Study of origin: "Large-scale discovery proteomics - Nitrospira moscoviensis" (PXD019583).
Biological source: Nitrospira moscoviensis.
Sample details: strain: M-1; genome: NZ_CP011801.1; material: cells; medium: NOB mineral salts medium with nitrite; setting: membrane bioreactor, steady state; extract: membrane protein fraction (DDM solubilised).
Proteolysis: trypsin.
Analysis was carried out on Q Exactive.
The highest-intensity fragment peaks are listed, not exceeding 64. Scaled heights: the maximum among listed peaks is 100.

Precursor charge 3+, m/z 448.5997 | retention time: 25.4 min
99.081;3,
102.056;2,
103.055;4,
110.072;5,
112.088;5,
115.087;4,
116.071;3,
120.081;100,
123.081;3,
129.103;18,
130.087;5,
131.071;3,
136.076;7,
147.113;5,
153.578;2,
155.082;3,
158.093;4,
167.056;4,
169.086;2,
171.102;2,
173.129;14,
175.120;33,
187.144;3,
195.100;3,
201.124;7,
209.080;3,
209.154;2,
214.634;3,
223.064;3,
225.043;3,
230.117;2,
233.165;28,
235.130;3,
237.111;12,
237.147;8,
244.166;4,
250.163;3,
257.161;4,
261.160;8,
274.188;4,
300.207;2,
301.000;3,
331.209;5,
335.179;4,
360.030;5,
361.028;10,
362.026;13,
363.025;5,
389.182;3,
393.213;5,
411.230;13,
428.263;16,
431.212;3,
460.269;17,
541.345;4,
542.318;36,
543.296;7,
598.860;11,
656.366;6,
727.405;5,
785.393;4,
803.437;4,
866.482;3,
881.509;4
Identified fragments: 175.120 y1 +R; 274.188 y2 +V; 331.209 y3 +G; 428.263 y4 +P; 214.634 y4²⁺; 541.345 y5 +I; 727.405 y7 +GE; 542.318 y10²⁺ +SLR; 598.860 y11²⁺ +L; 261.160 b2 +FL; 803.437 b7; 158.093 y1-NH3; 257.161 y2-NH3; 411.230 y4-NH3; 866.482 y8-NH3; 233.165 a2; 155.082 internal PG; 173.129 internal LS-CO; 201.124 internal LS; 102.056 imm. E; 112.088 imm. R-NH3; 120.081 imm. F
First choice: FLSLRGEIPGVR 99%
Theoretical neutral mass: 1342.7721 Da | Error: +3.8 ppm | Intensity explained: 60% | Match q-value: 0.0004 | Observed mass: 1342.777 Da | Residues the ladder does not order: S3-R5, G6-E7